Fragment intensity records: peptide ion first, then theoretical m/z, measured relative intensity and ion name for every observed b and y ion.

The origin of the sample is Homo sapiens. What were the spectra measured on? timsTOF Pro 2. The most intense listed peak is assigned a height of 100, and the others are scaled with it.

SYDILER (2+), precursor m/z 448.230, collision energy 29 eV
417.2456 | 100% "y3"
808.4199 | 74% "y6"
530.3297 | 48% "y4"
304.1616 | 45% "y2"
645.3566 | 40% "y5"
366.1296 | 37% "b3"

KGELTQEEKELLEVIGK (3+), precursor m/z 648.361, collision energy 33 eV
586.7933 | 100% "b10(2+)"
900.5400 | 100% "y8"
658.4134 | 93% "y6"
814.9589 | 77% "y14(2+)"
579.3425 | 74% "y10(2+)"
317.2183 | 70% "y3"
545.3293 | 67% "y5"
764.3987 | 67% "b13(2+)"
907.9909 | 67% "y16(2+)"
416.2867 | 64% "y4"
771.4975 | 58% "y7"
870.4749 | 57% "b15(2+)"
898.9857 | 57% "b16(2+)"
643.3353 | 47% "b11(2+)"
657.3566 | 47% "b6"
1028.6350 | 46% "y9"
529.2980 | 44% "b5"
786.3992 | 43% "b7"
813.9329 | 41% "b14(2+)"
915.4418 | 40% "b8"
1286.7202 | 35% "y11"

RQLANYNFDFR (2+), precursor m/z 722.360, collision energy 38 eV
437.2143 | 100% "y3"
583.3311 | 93% "b5"
322.1874 | 92% "y2"
1269.6011 | 92% "b10"
1159.5531 | 85% "y9"
584.2827 | 81% "y4"
285.1670 | 76% "b2"
698.3256 | 75% "y5"
861.3890 | 69% "y6"
1122.5327 | 62% "b9"
860.4373 | 46% "b7"
469.2881 | 37% "b4"

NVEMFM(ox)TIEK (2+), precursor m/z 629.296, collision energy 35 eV
621.2701 | 100% "b5"
490.2871 | 88% "y4"
982.4373 | 85% "b8"
637.3225 | 73% "y5"
474.2017 | 67% "b4"
1111.4799 | 42% "b9"
1143.5425 | 32% "y9"
276.1554 | 23% "y2"
768.3055 | 8% "b6"

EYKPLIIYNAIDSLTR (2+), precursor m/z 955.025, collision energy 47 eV
1052.5371 | 100% "y9"
744.4291 | 97% "b6"
518.2609 | 76% "b4"
775.4308 | 72% "y7"
1488.8420 | 67% "y13"
1391.7893 | 65% "y12"
857.5131 | 64% "b7"
1165.6212 | 64% "y10"
1278.7052 | 59% "y11"
421.2082 | 58% "b3"
889.4738 | 57% "y8"
704.3937 | 56% "y6"
1020.5764 | 54% "b8"
293.1132 | 53% "b2"
476.2827 | 45% "y4"
1134.6194 | 40% "b9"